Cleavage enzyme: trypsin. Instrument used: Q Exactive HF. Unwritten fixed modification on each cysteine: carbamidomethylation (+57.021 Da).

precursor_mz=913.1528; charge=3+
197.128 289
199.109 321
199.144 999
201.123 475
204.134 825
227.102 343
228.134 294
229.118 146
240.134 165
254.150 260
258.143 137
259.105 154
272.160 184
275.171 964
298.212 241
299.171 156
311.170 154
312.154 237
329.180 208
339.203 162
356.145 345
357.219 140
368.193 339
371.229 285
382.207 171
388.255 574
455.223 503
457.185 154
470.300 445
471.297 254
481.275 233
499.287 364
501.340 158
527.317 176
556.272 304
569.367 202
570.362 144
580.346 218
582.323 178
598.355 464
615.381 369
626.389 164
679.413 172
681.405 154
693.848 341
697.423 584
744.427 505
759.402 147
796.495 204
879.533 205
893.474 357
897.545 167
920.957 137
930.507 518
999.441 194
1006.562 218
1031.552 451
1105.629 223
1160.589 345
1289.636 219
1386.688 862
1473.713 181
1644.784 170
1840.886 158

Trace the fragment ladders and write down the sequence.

The uncharged mass of the precursor at m/z 913.1528 (3+) is 2736.437 Da.

y fragments, read from the C-terminus, starting with one water and one proton (19.018):
y2 204.134: +185.116 = possibly G + K (order not shown)
y3 275.171: +71.037 = A
y4 388.255: +113.084 = L/I
y5 501.340: +113.085 = L/I
y6 615.381: +114.041 = N
y7 744.427: +129.046 = E
y8 930.507: +186.080 = W
y9 1031.552: +101.045 = T
y10 1160.589: +129.037 = E
y11 1289.636: +129.047 = E
y12 1386.688: +97.052 = P
y13 1473.713: +87.025 = S
y15 1644.784: +171.071 = possibly G + N (order not shown)
How far from the last y ion to MH+? 1092.66 = unidentified residues

b-ion ladder, read starting at the N-terminus, from a single proton (1.007):
b2 199.144: +198.137 = perhaps V + V
b3 298.212: +99.068 = V
b 569.367: +271.155 = unidentified residues
b 626.389: +57.022 = G
b 697.423: +71.034 = A
b 796.495: +99.072 = V
b 897.545: +101.050 = T

From b 897.545, y 1644.784 and the neutral mass: 196.12 = possibly P + V (order not shown)

Together the steps give [gap 198.137]V[gap 271.155]GAVT[gap 196.12][gap 171.071]SPEETWENLLA[gap 185.116], with each open stretch written as its mass. Mass does not tell L from I, so L stands for either.

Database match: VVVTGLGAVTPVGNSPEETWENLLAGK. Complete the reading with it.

VV accounts for the 198.137 gap (calc. 198.137).
TGL accounts for the 271.155 gap (calc. 271.153).
PV accounts for the 196.12 gap (calc. 196.121).
GN accounts for the 171.071 gap (calc. 171.064).
GK accounts for the 185.116 gap (calc. 185.116).
Calculated mass 2736.433 Da; observed 2736.437 Da.

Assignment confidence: firm
Fragment assignments: 204.134 = y2 | 275.171 = y3 | 388.255 = y4 | 501.340 = y5 | 615.381 = y6 | 744.427 = y7 | 930.507 = y8 | 1031.552 = y9 | 1160.589 = y10 | 1289.636 = y11 | 1386.688 = y12 | 693.848 = y12 2+ | 1473.713 = y13 | 1644.784 = y15 | 920.957 = y17 2+ | 199.144 = b2 | 298.212 = b3 | 569.367 = b6 | 626.389 = b7 | 697.423 = b8 | 796.495 = b9 | 897.545 = b10 | 258.143 = y3-NH3 | 371.229 = y4-NH3 | 598.355 = y6-NH3 | 679.413 = b8-H2O | 879.533 = b10-H2O | 197.128 = internal PV | 199.109 = internal TP | 201.123 = internal VT | 227.102 = internal PE | 228.134 = internal NL | 254.150 = internal PVG | 259.105 = internal GNS | 272.160 = internal TGL | 299.171 = internal GLGA | 329.180 = internal TGLG | 356.145 = internal PEE | 368.193 = internal PVGN | 455.223 = internal PVGNS